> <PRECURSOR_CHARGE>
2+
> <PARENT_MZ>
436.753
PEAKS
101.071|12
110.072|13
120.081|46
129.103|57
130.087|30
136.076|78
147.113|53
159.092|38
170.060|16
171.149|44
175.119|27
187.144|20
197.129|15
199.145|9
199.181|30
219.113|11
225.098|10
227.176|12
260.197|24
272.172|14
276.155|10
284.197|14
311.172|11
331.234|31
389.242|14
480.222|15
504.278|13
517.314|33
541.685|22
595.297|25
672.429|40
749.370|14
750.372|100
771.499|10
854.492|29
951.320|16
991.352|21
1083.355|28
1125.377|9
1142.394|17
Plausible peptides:
#1 QNIWALK (very strong, 99%)
Calculated monoisotopic mass: 871.4916 Da
Intensity explained: 30%
Protein: Uncharacterized protein (Tb11.02.0350, Q386N5)
Location: 412-418
Measured neutral mass: 871.491 Da
Ions assigned:
y1	147.113
y2	260.197
y3	331.234
y4	517.314
y1-H2O	129.103
y1-NH3	130.087
b2-H2O	225.098
b5-H2O	595.297
a1	101.071
immonium W	159.092

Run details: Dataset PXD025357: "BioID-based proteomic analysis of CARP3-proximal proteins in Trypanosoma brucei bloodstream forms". Organism(s): Trypanosoma brucei. The sample: material: cells; time: bloodstream form. The peptides result from digestion with trypsin. Source instrument: Q Exactive. Fragments with a clear isotope pattern were recalculated as singly charged ions.